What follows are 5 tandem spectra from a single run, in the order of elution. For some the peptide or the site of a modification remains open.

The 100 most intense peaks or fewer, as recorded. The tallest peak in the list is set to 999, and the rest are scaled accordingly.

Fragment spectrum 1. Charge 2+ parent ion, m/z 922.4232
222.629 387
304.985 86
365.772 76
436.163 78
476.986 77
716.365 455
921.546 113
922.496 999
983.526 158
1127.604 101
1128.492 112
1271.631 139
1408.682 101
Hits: {"C[Carbamidomethyl]FQHGSGSPAVPSSQAAR": "60%"}
Measured neutral mass: 1842.832 Da
Fragment ions: 716.365 (y7); 983.526 (y10); 1271.631 (y14); 1128.492 (b11); 1408.682 (y15); 436.163 (b3)

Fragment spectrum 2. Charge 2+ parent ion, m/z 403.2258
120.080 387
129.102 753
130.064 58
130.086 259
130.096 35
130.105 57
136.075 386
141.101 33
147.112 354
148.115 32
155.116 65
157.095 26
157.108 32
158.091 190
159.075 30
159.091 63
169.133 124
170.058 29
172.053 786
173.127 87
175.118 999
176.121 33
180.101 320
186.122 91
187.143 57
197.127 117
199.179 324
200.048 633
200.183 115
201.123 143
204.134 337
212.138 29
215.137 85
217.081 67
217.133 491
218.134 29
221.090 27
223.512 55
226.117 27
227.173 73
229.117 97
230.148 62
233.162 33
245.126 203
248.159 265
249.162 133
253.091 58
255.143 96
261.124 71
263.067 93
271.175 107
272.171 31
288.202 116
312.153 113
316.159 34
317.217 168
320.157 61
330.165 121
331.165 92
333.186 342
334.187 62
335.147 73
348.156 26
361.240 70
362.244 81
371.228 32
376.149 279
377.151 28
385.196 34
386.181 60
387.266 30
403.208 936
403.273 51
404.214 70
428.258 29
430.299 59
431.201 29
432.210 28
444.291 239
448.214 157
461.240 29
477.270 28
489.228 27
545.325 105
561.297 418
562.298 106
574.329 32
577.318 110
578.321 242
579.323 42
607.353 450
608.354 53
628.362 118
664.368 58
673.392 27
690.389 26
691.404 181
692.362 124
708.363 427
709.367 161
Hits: {"LM[Oxidation]DIIGK": "90%"}
Modifications: oxidation on M2 | Elemental formula: C35H64N8O11S | Bond coverage: 6 of 6 | Organism: Mus musculus | Measured neutral mass: 804.437 Da
Fragment ions: 129.102 (y1-H2O); 147.112 (y1); 204.134 (y2); 376.149 (b3); 130.086 (y1-NH3); 317.217 (y3); 692.362 (y6); 628.362 (y6-CH4SO); 197.127 (b2-CH4SO); 312.153 (b3-CH4SO); 545.325 (y5); 186.122 (y2-H2O); 261.124 (b2); 430.299 (y4); 148.115 (y1 iso1); 371.228 (precursor-CH4SO^2); 461.240 (a4); 377.151 (b3 iso1); 489.228 (b4); 348.156 (a3)

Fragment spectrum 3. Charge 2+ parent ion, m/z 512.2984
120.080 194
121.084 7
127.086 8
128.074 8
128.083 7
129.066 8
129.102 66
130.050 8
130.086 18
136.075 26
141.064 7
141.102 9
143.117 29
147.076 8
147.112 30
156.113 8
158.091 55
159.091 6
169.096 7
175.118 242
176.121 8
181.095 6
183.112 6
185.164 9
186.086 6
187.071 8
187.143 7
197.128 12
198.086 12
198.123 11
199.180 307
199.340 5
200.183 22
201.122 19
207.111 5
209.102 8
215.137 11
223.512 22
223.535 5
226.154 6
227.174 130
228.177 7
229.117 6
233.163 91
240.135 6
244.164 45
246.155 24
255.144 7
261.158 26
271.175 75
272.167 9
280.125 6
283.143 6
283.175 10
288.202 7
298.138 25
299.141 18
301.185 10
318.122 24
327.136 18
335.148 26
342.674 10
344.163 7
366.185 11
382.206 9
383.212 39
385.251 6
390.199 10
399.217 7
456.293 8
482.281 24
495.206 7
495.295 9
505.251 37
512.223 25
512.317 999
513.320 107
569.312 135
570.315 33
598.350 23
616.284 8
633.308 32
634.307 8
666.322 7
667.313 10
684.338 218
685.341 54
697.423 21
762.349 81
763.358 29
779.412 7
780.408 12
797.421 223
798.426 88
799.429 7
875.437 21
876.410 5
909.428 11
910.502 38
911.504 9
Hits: {"LLIDSVHAR": "99%"}
Modifications: none | Elemental formula: C45H78N14O13 | Bond coverage: 8 of 8 | Organism: Mus musculus | Measured neutral mass: 1022.582 Da
Fragment ions: 199.180 (a2); 175.118 (y1); 797.421 (y7); 684.338 (y6); 569.312 (y5); 227.174 (b2); 798.426 (y7 iso1); 158.091 (y1-NH3); 685.341 (y6 iso1); 383.212 (y3); 910.502 (y8); 570.315 (y5 iso1); 246.155 (y2); 482.281 (y4); 200.183 (a2 iso1); 201.122 (internal ID-CO); 366.185 (y3-NH3); 342.674 (y6^2); 667.313 (y6-NH3); 911.504 (y8 iso1); 176.121 (y1 iso1); 209.102 (internal HA); 228.177 (b2 iso1); 799.429 (y7 iso2); 779.412 (y7-H2O); 399.217 (y7^2); 666.322 (y6-H2O); 229.117 (internal ID)

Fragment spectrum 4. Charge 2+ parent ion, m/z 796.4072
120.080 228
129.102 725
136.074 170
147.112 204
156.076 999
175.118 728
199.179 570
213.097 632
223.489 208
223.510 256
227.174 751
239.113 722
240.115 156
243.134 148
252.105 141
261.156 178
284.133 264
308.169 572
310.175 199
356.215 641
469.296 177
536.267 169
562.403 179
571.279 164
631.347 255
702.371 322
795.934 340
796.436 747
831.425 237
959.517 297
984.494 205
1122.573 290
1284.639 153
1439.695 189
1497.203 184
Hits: {"AVHNSVTAQLTSVAGH": "90%"}
Modifications: none | Elemental formula: C67H110N22O23 | Bond coverage: 7 of 15 | Organism: Mus musculus | Measured neutral mass: 1590.800 Da
Fragment ions: 156.076 (y1); 213.097 (y2); 308.169 (b3); 1122.573 (b11); 284.133 (y3); 984.494 (y10); 571.279 (y6); 1284.639 (y13)

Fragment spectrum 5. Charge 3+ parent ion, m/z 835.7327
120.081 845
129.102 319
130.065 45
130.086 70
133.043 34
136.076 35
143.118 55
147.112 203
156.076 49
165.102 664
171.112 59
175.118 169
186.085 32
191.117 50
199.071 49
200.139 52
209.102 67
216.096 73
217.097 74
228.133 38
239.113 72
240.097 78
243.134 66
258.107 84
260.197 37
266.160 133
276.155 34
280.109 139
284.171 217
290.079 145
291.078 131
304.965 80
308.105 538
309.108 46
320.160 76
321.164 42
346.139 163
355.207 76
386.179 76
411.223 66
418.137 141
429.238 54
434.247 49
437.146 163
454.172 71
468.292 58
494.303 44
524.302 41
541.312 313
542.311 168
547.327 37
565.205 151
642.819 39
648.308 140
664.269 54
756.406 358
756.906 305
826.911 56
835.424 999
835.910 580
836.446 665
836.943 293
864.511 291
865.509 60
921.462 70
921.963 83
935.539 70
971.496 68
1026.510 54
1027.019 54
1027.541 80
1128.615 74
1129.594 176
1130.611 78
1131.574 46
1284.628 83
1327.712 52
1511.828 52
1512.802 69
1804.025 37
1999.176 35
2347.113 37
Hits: {"FC[Carbamidomethyl]EQVNTDPSGPTHAPWLLAHK": "99%"}
Modifications: carbamidomethylation on C2 | Elemental formula: C112H165N31O33S | Bond coverage: 12 of 21 | Organism: Mus musculus | Measured neutral mass: 2504.176 Da
Fragment ions: 120.081 (imm. F); 308.105 (b2); 756.406 (y14^2); 129.102 (y1-H2O); 756.906 (y14^2 iso1); 864.511 (y7); 284.171 (y2); 147.112 (y1); 437.146 (b3); 565.205 (b4); 290.079 (internal C[Carbamidomethyl]E); 418.137 (internal C[Carbamidomethyl]EQ); 280.109 (a2); 266.160 (y2-H2O); 258.107 (internal EQ); 921.963 (y17^2 iso1); 240.097 (internal EQ-H2O); 355.207 (y3); 216.096 (internal NT); 239.113 (internal TH); 130.086 (y1-NH3); 921.462 (y17^2); 935.539 (y8); 209.102 (internal HA); 865.509 (y7 iso1); 468.292 (y4); 664.269 (b5); 1027.019 (y19-NH3^2 iso1); 1026.510 (y19-NH3^2); 1327.712 (y12); 200.139 (internal QV-CO); 309.108 (b2 iso1); 228.133 (internal QV); 133.043 (imm. C(cam))

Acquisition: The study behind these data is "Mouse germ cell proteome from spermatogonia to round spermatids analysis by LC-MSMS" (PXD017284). This one is from Mus musculus. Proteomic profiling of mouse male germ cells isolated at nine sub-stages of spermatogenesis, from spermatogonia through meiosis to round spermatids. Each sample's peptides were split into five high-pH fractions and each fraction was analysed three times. Experimental condition: material: male germ cells; fraction: fraction 3. The digesting enzyme was trypsin. Spectra were acquired by HCD fragmentation; the instrument was Q Exactive HF.